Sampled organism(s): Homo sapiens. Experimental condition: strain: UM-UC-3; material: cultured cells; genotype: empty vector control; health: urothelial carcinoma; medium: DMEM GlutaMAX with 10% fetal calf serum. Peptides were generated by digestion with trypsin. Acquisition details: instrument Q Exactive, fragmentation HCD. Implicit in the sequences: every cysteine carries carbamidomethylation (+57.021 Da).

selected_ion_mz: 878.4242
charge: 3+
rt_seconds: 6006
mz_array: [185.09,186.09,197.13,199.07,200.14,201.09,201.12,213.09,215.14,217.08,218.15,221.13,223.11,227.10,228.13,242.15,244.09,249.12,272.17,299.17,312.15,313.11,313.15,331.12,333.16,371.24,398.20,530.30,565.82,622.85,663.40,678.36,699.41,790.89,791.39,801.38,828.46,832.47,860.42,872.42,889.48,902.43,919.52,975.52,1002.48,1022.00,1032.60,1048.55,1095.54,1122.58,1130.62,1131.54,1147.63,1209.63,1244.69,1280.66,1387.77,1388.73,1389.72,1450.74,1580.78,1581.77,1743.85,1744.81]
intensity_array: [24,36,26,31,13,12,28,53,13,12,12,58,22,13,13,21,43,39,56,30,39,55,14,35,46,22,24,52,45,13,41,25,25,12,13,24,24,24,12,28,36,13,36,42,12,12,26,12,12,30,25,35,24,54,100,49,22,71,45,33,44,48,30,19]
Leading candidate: GGESIFGQ[+0.9840]LYGDQASFFEAEKVPR - 80%; alternatively GGESIFGQLYGDQASFFEAEKVPR as its M+1 isotope - 10%
Either deamidation, or the instrument picked a heavier isotope.
Observed mass: 2632.251 Da
Ions assigned for the first candidate: {"y2": 272.17, "y3": 371.24, "y6": 699.41, "y7": 828.46, "y8": 975.52, "y9": 1122.58, "y10": 1209.63, "y11": 1280.66, "y14": 1580.78, "y14^2": 790.89, "y15": 1743.85, "y15^2": 872.42, "y18^2": 1022.00, "y19^2": 1095.54, "b3": 244.09, "b4": 331.12, "b4-18": 313.11, "y14^2 iso1": 791.39, "y14 iso1": 1581.77}